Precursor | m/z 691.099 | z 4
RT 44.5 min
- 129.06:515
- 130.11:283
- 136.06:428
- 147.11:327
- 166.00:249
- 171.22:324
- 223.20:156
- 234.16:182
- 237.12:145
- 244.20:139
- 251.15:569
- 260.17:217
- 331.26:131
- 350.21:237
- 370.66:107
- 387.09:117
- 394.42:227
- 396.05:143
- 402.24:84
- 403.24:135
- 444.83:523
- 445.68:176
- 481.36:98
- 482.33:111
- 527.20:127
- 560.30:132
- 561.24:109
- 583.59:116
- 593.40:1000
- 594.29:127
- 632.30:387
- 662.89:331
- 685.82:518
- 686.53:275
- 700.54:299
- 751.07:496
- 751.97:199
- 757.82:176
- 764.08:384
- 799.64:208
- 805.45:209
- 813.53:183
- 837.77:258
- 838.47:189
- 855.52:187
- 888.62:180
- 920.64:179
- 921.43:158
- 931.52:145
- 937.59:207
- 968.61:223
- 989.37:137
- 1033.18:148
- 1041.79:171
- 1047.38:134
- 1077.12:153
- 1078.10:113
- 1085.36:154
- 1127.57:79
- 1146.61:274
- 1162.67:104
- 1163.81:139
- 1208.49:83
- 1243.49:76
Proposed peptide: IHVSDQEIQNAHASLDDTRLEELK 99%
Cleavages seen: 10 of 23
Residues the ladder does not order: I1-H2, S4-Q6, E7-I8, Q9-N10, H12-D17, R19-E22
Labelled peaks:
129.06	y1-18
147.11	y1
223.20	a2
251.15	b2
260.17	y2
350.21	b3
394.42	y6(2+)
444.83	y7(2+)
764.08	y13(2+)
799.64	y14(2+)
813.53	b15-18(2+)
888.62	y7
920.64	y16(2+)
937.59	b17(2+)
1041.79	y18(2+)
1146.61	b10-18
1243.49	b22-17(2+)

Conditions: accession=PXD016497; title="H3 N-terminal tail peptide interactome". organism=Xenopus laevis. Proteins were subjected to digestion with trypsin. The fragmentation method was HCD, and the measurements were made on Orbitrap Fusion. Expect fragment mass errors of up to 0.5 m/z.